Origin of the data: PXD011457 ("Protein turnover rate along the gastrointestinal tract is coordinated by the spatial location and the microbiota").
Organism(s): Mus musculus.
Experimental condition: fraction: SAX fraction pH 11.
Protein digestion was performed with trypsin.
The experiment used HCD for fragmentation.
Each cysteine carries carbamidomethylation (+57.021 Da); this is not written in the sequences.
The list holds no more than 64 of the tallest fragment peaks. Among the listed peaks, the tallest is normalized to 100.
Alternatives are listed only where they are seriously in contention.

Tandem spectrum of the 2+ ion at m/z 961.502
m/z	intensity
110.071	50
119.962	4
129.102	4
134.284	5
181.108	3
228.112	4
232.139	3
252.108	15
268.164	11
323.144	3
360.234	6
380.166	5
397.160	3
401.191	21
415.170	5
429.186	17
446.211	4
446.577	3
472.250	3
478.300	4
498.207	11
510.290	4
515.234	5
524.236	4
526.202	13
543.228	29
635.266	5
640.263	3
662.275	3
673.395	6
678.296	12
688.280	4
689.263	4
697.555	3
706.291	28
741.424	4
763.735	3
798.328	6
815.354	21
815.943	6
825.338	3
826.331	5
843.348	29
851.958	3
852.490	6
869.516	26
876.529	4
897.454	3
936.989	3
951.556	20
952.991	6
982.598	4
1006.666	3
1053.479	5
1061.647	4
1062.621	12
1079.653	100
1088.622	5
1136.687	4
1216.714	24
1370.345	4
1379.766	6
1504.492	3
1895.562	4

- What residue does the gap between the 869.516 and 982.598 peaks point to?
  Delta = 113.082; match: leucine or isoleucine (L/I) (residue mass 113.084).

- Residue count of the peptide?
  A total of 17 residues.

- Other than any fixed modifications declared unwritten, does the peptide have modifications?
  No reportable modification.

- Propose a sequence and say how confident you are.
  1) YGAHNYHPLPVALERGK - almost certain, 99%

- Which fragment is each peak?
  H immonium: 110.071
y1-H2O: 129.102
HN internal: 252.108
PVA internal: 268.164
AHN internal: 323.144
y3: 360.234
GAHN internal: 380.166
a4: 401.191
HNY internal: 415.170
b4: 429.186
y4-NH3: 472.250
PLPVA internal: 478.300
PVALE internal: 510.290
a5: 515.234
b5-NH3: 526.202
b5: 543.228
y6: 673.395
a6: 678.296
b6-H2O: 688.280
b6-NH3: 689.263
b6: 706.291
a7: 815.354
y14++: 815.943
b7-H2O: 825.338
b7: 843.348
y8-NH3: 852.490
y8: 869.516
precursor-NH3++: 952.991
y9: 982.598
b9: 1053.479
y10-H2O: 1061.647
y10-NH3: 1062.621
y10: 1079.653
y11: 1216.714
y12: 1379.766